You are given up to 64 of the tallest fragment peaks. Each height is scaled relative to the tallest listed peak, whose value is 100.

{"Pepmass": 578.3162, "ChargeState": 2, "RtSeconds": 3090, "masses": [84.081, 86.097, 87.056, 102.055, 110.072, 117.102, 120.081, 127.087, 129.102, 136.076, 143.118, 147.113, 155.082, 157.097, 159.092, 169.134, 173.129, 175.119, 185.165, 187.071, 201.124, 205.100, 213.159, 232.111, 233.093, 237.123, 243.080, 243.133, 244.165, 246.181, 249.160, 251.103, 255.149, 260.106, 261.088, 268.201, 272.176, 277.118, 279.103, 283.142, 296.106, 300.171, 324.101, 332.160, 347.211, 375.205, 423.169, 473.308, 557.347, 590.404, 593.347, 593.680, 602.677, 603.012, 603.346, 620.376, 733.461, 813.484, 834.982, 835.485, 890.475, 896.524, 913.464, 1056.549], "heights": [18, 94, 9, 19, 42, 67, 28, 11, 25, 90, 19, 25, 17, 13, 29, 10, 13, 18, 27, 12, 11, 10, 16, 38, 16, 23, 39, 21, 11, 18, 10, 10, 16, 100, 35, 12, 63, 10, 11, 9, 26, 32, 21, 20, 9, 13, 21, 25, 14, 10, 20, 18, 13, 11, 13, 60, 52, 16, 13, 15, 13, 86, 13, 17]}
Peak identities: 147.113 -> y1+ +K, 246.181 -> y2+ +V, 473.308 -> y5+ +GGI, 620.376 -> y6+ +F, 733.461 -> y7+ +I, 896.524 -> y8+ +Y, 1056.549 -> y9+ +C[Carbamidomethyl], 260.106 -> b2+ +VC[Carbamidomethyl], 423.169 -> b3+ +Y, 129.102 -> y1-H2O+, 603.346 -> y6-NH3+, 232.111 -> a2+, 185.165 -> internal IV-CO, 213.159 -> internal IV, 296.106 -> internal C[Carbamidomethyl]Y-CO, 324.101 -> internal C[Carbamidomethyl]Y, 375.205 -> internal IFGG, 84.081 -> immonium K-NH3, 86.097 -> immonium L/I, 120.081 -> immonium F, 136.076 -> immonium Y
Suggested sequence: VC[Carbamidomethyl]YIFGGIVK
How sure: 99%
Modifications: carbamidomethylation on C2; Elemental formula: C55H86N12O13S; Calculated mass: 1154.6158 Da; Mass error: +1.8 ppm; Bond coverage: 7 of 9; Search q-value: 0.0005; Protein: GMP synthase (glutamine-hydrolyzing) (PSYICH_LOCUS12116, A0A9P0D1R1); Position in protein: 553-562

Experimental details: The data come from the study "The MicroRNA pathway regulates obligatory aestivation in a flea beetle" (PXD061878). The sample was sourced from Psylliodes chrysocephalus. The sample: material: whole body, adult females (pool of 4). The digest was prepared with trypsin. MS2 spectra: HCD, acquired on Q Exactive.